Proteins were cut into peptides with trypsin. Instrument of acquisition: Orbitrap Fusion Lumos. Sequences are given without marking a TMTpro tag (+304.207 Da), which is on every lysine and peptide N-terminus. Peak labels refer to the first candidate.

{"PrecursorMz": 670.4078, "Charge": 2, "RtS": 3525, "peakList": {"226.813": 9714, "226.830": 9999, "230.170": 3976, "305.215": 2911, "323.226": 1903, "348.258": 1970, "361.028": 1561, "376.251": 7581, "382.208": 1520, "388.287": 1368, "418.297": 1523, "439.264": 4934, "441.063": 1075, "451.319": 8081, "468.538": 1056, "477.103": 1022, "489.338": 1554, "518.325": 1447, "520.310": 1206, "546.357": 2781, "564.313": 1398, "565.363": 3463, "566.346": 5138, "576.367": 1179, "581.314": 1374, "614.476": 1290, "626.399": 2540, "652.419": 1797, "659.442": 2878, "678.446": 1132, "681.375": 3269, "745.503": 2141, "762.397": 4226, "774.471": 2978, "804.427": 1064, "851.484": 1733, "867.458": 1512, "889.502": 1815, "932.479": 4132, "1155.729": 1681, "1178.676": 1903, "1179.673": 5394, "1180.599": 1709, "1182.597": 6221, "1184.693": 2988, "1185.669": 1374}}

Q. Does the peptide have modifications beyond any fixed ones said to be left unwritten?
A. No modifications to list.

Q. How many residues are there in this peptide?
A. Number of residues: 7.

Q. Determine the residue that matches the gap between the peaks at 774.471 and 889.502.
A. It works out to 115.031, which fits aspartate (D) (residue mass 115.027).

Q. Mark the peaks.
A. 305.215 intact tag; 348.258 a1; 376.251 b1; 451.319 y1; 489.338 b2; 546.357 b3; 566.346 y2; 659.442 b4; 681.375 y3; 774.471 b5; 851.484 y5; 889.502 b6

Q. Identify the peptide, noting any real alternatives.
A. ALGLDDK (near certain)

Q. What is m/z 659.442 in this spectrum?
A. m/z 659.442 corresponds to b4, i.e. the first 4 residues (ALGL), charge 1+.

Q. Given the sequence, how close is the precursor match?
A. Theoretical m/z 670.4075; mass error +0.5 ppm.